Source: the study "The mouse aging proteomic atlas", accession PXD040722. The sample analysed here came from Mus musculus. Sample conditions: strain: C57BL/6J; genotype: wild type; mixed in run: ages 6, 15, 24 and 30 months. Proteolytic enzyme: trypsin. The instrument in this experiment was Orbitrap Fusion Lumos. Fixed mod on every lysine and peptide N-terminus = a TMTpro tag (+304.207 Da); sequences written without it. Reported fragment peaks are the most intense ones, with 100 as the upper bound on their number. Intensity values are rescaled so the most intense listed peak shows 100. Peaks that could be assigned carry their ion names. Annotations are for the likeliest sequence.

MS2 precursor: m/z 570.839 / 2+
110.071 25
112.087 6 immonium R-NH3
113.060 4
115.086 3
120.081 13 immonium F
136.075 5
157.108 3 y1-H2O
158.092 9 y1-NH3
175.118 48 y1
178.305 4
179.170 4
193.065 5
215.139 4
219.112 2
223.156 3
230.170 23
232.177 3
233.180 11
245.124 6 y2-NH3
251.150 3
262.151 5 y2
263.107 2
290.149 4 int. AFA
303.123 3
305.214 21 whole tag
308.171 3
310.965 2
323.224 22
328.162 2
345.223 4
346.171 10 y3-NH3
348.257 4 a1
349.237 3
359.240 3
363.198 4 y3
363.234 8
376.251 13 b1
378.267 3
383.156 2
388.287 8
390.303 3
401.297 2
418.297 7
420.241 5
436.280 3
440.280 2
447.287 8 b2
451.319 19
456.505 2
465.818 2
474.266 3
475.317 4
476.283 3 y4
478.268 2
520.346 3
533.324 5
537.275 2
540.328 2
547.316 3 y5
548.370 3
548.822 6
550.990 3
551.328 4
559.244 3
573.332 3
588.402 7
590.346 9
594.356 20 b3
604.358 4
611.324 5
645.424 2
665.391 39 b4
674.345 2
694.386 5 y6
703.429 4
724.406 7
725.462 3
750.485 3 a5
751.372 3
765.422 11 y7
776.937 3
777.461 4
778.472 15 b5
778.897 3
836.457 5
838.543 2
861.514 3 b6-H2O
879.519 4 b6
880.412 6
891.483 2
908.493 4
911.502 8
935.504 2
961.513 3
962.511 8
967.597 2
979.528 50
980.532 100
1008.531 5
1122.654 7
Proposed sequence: AAFAITSR
Est. probability: 0.99
Matched intensity: 33%; Bond coverage: 7 of 7; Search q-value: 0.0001; Source protein: B-TFIID TATA-box binding protein associated factor 1 (Btaf1, E9QAE3); Location: 978-985; Organism: Mus musculus; Measured neutral mass: 1139.663 Da; Stretches of unproven order: none